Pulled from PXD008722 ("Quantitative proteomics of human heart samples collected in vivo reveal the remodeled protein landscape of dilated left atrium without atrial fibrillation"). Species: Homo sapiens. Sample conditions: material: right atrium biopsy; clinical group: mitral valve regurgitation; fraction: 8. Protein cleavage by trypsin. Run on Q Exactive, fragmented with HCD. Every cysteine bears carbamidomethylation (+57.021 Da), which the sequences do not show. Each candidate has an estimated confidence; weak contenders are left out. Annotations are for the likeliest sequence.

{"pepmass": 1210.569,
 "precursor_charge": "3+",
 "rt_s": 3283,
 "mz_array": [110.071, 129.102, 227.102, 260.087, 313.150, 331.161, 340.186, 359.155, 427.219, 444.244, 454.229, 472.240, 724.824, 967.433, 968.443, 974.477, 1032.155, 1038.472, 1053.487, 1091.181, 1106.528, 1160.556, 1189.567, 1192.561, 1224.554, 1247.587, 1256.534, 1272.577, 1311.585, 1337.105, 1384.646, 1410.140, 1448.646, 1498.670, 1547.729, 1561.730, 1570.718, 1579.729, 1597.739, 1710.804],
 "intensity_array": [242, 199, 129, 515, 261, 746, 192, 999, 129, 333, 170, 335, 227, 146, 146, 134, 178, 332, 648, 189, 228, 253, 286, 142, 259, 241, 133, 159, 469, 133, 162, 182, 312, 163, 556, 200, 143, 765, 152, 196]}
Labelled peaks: 110.071 = imm H | 129.102 = y1-H2O | 227.102 = internal-PE | 260.087 = b3 | 331.161 = a4 | 340.186 = internal-LPE | 359.155 = b4 | 444.244 = a5 | 454.229 = b5-H2O | 472.240 = b5 | 724.824 = y12²⁺ | 967.433 = y8 | 968.443 = y8 isotope | 974.477 = y9-CH4SO | 1038.472 = y9 | 1160.556 = y10-CH4SO | 1192.561 = y21²⁺ | 1224.554 = y10 | 1247.587 = y11-CH4SO | 1272.577 = y22²⁺ | 1311.585 = y11 | 1384.646 = y12-CH4SO | 1410.140 = y24²⁺ | 1448.646 = y12 | 1547.729 = y27-CH4SO²⁺ | 1561.730 = y13 | 1570.718 = y27-H2O²⁺ | 1579.729 = y27²⁺
Proposed sequence: SN[+0.9840]GVLPELFQCHGTADELVLHSWAEETNSM[+15.9949]LK (prob. 0.85)
Molecular formula: C157H241N41O54S2
Calculated mass: 3628.6814 Da
Explained intensity: 76%
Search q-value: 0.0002
Protein: Lysophospholipase-like protein 1 (LYPLAL1, Q5VWZ2)
Residues: 164-195
Precursor neutral mass: 3628.685 Da